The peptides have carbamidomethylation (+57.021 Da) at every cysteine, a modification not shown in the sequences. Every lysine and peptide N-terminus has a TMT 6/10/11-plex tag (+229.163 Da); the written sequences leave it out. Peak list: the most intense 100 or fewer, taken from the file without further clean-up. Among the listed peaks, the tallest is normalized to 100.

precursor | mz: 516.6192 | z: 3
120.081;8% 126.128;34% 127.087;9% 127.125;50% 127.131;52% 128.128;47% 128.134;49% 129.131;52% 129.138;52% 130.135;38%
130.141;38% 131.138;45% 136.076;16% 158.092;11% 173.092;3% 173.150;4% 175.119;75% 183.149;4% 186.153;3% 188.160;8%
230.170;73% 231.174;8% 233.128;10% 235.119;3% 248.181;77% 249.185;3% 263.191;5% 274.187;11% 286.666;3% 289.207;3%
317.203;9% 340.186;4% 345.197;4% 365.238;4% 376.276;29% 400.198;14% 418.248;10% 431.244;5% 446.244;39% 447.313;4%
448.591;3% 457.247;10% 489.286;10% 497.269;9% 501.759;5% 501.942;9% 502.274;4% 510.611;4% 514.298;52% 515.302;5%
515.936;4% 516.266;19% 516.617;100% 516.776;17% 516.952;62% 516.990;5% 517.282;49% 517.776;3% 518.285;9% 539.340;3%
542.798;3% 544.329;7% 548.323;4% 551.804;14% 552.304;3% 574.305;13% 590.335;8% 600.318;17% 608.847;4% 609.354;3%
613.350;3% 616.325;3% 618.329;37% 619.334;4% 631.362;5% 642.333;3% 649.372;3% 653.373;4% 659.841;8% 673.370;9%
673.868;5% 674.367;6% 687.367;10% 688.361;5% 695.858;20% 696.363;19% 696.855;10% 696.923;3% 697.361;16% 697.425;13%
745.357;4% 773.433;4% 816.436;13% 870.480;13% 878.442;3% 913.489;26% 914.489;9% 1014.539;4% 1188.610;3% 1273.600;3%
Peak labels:
- y1 +R, 175.119
- y4 +PLE, 514.298
- y9++, 551.804
- y10++ +E, 616.325
- b1 +S, 317.203
- b2 +E, 446.244
- b4 +AT, 618.329
- b6 +PY, 878.442
- b10++, 687.367
- y1-NH3, 158.092
- y4-NH3, 497.269
- y5-NH3, 653.373
- y6-NH3, 816.436
- y7-NH3, 913.489
- y7-NH3++, 457.247
- y8-NH3, 1014.539
- y9-H2O++, 542.798
- b4-H2O, 600.318
- a1, 289.207
- a2, 418.248
- a3, 489.286
- a4, 590.335
- parent-H2O+++, 510.611
- parent+++, 516.617
- internal AT, 173.092
- internal PLE, 340.186
- imm. Y, 136.076
- whole tag, 230.170
- tag reporter, 126.128
- tag reporter, 127.125
- tag reporter, 127.131
- tag reporter, 128.128
- tag reporter, 128.134
- tag reporter, 129.131
- tag reporter, 129.138
- tag reporter, 130.135
- tag reporter, 130.141
- tag reporter, 131.138
- whole tag M+1, 231.174
- y4 M+1, 515.302
- parent+++ M+1, 516.952
- parent+++ M+2, 517.282
- y9++ M+1, 552.304
- b4 M+1, 619.334
- y7-NH3 M+1, 914.489
Potential peptides:
1. SEATPYRPLER (prob. 95%)
Formula: C65[13C]4H111N18[15N]O21
Mass error: +3.3 ppm
Protein: Transmembrane protein 179B (TMEM179B, Q7Z7N9)
Position in protein: 189-199
Precursor neutral mass: 1546.836 Da
Order not fixed by the main ion series: A3-T4, P5-Y6, P8-E10

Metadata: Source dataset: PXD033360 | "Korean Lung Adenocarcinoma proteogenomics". Organism: Homo sapiens. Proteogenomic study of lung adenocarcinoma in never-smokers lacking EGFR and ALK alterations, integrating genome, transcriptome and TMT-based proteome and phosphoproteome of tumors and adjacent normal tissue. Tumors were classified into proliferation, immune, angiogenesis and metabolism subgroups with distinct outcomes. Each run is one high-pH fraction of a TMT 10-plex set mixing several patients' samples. Sample details: material: lung tissue; clinical group: never-smoker lung adenocarcinoma without EGFR or ALK alteration; extract: tryptic peptides, high-pH reversed-phase fraction, global proteome; fraction: 24. Proteins were subjected to digestion with trypsin. Fragmentation: HCD; instrument: Q Exactive.